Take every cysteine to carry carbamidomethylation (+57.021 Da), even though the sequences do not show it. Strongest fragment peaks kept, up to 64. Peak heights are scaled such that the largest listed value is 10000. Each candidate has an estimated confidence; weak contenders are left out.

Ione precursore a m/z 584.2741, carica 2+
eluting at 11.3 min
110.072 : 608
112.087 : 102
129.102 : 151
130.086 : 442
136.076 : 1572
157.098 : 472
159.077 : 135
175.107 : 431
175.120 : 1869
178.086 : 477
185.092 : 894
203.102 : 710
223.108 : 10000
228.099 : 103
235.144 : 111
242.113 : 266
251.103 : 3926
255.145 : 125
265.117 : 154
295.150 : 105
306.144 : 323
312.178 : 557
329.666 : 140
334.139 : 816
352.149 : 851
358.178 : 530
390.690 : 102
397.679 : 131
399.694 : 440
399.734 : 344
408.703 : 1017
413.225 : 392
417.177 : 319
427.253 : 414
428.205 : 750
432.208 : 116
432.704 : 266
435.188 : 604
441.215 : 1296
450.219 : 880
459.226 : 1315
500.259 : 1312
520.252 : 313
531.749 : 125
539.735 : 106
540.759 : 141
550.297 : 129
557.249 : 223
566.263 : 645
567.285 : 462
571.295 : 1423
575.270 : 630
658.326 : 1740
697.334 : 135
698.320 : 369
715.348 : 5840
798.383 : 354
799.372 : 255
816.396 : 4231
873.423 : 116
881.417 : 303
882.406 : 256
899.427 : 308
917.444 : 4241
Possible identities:
#1 SYTTGSASTHR: almost certain
Modifications: none
Elemental formula: C47H74N16O19
Precursor mass error: +1.7 ppm
Explained intensity: 85%
Bond coverage: 10 of 10
Identified fragments: Imm-H = 110.072, Imm-R-NH3 = 112.087, Imm-Y = 136.076, internal-TG = 159.077, internal-TT-CO = 175.107, y1 = 175.120, internal-TT-H2O = 185.092, internal-TT = 203.102, a2 = 223.108, b2 = 251.103, internal-YT = 265.117, y2-NH3 = 295.150, y2 = 312.178, y6^2+ = 329.666, b3-H2O = 334.139, b3 = 352.149, y7^2+ = 358.178, y8-H2O^2+ = 399.694, y8^2+ = 408.703, y3 = 413.225, b4-H2O = 435.188, y9-H2O^2+ = 450.219, y9^2+ = 459.226, y4 = 500.259, y10-H2O^2+ = 531.749, y10^2+ = 540.759, y5 = 571.295, precursor-H2O^2+ = 575.270, y6 = 658.326, y7-H2O = 697.334, y7-NH3 = 698.320, y7 = 715.348, y8-H2O = 798.383, y8-NH3 = 799.372, y8 = 816.396, y9-H2O = 899.427, y9 = 917.444

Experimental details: The specimen is from Homo sapiens. Experimental condition: method: Q Exactive, LC-MS/MS. Proteolysis: trypsin. Dissociation method: HCD.